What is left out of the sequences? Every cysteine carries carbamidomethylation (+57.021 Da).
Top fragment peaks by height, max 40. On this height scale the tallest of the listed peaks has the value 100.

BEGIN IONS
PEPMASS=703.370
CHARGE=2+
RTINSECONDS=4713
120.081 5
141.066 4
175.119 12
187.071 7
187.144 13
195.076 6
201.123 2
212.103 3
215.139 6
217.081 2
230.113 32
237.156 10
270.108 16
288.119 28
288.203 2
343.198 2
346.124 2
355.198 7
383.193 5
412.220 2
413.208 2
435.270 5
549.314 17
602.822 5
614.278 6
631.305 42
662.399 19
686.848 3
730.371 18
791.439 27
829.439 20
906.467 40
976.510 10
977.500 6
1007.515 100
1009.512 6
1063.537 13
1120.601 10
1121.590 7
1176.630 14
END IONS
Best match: TQLSFVVPPMMR
Reliability: 0.99
Other candidates: nothing close
Theoretical neutral mass: 1404.7258 Da | Cleavages seen: 7 of 11 | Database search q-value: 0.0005
Fragment ions: immonium F at 120.081, y(1) at 175.119, b(2)-H2O at 212.103, b(2) at 230.113, b(3) at 343.198, b(4)-H2O at 412.220, b(4)-NH3 at 413.208, y(5)-NH3 at 614.278, y(5) at 631.305, y(6) at 730.371, y(7) at 829.439, y(8) at 976.510, y(9) at 1063.537, y(10) at 1176.630
Likely interfering peptide: ADTLTDEINFLR (2+), giving b(2) at 187.071, b(3) at 288.119, y(2) at 288.203, y(3) at 435.270, y(4) at 549.314, y(5) at 662.399, y(6) at 791.439, y(7) at 906.467, y(8) at 1007.515, y(9) at 1120.601

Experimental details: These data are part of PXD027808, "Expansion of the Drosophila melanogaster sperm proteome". Sample source (organism): Drosophila melanogaster. The sample: strain: w1118; material: sperm from seminal vesicles; time: 7 days old; medium: cornmeal medium. Proteins were proteolysed with trypsin. Recorded on Q Exactive.